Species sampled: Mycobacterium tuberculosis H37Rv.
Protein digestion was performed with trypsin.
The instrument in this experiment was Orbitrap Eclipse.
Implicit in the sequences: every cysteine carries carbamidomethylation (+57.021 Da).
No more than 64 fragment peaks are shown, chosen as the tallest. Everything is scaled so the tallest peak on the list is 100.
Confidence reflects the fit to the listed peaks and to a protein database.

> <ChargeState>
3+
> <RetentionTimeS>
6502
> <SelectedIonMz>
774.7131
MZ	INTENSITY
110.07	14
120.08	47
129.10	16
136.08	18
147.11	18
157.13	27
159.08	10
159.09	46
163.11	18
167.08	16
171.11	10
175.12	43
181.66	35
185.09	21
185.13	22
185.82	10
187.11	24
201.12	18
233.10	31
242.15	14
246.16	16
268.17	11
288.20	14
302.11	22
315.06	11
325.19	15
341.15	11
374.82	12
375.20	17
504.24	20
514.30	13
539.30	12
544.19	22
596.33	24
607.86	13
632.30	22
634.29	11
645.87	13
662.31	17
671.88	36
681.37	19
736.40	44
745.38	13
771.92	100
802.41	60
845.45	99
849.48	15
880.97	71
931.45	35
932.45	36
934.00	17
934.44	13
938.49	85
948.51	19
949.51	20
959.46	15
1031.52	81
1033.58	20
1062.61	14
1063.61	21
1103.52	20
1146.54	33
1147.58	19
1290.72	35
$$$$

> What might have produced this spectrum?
{"EMWDAFAEEYLAPVRPLER": "very strong"}

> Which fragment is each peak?
immonium F 120.08; immonium Y 136.08; immonium W 159.09; y1 175.12; a2 233.10; internal-APV 268.17; internal-WD 302.11; y4 514.30; b4-H2O 544.19; y11^2+ 671.88; y12^2+ 736.40; y13^2+ 771.92; y14^2+ 845.45; y15^2+ 880.97; y16^2+ 938.49; y17^2+ 1031.52
Probable second peptide in the scan: LALDAVHLDILDVEGLQEEAR, charge 3, m/z 773.75; its peaks: b2 185.13; y2 246.16; y3 375.20; y4 504.24; y5 632.30; y7 802.41; y8 931.45; b9 948.51